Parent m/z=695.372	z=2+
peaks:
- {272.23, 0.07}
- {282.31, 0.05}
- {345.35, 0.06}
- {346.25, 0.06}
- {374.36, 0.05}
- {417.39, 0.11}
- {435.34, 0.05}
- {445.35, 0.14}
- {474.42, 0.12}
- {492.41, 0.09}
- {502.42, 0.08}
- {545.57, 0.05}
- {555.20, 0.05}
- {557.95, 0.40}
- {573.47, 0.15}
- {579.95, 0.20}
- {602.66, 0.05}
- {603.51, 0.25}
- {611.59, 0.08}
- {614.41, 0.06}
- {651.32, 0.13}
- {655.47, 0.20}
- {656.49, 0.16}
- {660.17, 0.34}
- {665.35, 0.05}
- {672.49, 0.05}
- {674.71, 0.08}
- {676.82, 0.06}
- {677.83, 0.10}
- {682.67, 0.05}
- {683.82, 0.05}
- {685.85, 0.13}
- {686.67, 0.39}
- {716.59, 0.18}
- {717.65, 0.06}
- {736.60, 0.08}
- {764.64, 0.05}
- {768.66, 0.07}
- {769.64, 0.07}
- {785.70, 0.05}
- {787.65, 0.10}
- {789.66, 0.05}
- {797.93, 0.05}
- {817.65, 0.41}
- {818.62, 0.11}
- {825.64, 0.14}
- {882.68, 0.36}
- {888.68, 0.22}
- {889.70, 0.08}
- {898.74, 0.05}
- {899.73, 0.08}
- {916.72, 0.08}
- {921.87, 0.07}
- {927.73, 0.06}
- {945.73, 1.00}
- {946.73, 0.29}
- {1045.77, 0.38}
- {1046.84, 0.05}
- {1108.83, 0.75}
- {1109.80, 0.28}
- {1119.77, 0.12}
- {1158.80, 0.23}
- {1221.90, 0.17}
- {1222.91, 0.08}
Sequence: APIYGATLEELGR, 99%
PTMs: none | Elemental formula: C62H100N16O20 | Bonds covered: 11 of 12 | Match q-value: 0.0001 | Organism: Selaginella moellendorffii | Precursor neutral mass: 1388.729 Da | Residues whose order the peaks leave open: G12-R13
Identified fragments: b3 282.31, y3 345.35, a4 417.39, b4 445.35, y4 474.42, b5 502.42, a6 545.57, y10(2+) 555.20, b6 573.47, y5 603.51, y11(2+) 611.59, y12(2+) 660.17, precursor-H2O(2+) 686.67, y6 716.59, y6 isotope 717.65, b8-H2O 769.64, b8 787.65, y7 817.65, y7 isotope 818.62, y8 888.68, y8 isotope 889.70, b9-H2O 898.74, b9 916.72, y9-H2O 927.73, y9 945.73, y9 isotope 946.73, b10 1045.77, b10 isotope 1046.84, y10 1108.83, y10 isotope 1109.80, b11 1158.80, y11 1221.90, y11 isotope 1222.91

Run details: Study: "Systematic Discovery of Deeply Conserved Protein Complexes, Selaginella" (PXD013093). In terms of species, the sample is from Selaginella moellendorffii. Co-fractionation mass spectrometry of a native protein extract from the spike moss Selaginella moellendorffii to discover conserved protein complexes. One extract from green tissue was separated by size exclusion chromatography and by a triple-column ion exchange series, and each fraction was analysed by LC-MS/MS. The sample: run type: fraction series; material: green tissue; extract: native protein extract, size exclusion chromatography; fraction: SEC fraction 26. Cleaved with trypsin. Acquisition was done on Orbitrap Fusion Lumos. Fragment tolerance: 0.5 m/z.